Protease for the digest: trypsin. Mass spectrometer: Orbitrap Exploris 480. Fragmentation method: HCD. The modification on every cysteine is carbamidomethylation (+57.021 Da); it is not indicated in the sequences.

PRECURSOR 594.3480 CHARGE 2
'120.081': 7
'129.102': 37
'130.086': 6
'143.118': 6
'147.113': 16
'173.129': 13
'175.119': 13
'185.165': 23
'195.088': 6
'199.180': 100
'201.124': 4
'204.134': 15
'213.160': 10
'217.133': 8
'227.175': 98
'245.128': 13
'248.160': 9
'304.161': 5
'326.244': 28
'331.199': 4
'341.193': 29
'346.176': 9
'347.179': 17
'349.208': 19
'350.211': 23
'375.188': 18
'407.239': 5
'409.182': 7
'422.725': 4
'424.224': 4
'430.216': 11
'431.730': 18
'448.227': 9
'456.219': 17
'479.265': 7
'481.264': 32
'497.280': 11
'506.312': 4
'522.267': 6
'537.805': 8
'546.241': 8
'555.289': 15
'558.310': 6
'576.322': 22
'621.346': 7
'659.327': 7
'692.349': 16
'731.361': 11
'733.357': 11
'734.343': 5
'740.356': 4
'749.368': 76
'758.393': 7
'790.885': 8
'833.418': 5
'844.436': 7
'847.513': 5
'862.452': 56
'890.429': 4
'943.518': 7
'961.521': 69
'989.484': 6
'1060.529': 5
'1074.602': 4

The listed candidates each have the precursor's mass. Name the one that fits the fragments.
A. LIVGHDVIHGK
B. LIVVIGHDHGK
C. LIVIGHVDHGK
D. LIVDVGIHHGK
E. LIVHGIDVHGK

Choice C, LIVIGHVDHGK.

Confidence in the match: firm, 99%
Identified fragments: {"y1": 147.113, "y2": 204.134, "y3": 341.193, "y4": 456.219, "y5": 555.289, "y6": 692.349, "y7": 749.368, "y7^2+": 375.188, "y8": 862.452, "y8^2+": 431.730, "y9": 961.521, "y9^2+": 481.264, "y10": 1074.602, "y10^2+": 537.805, "b2": 227.175, "b3": 326.244, "y1-H2O": 129.102, "y1-NH3": 130.086, "y7-H2O": 731.361, "y8-H2O": 844.436, "y8-H2O^2+": 422.725, "y9-H2O": 943.518, "a2": 199.180, "int(IV-CO)": 185.165, "int(GH)": 195.088, "int(IV)": 213.160, "int(VIGH)": 407.239, "int(GHVD)": 409.182}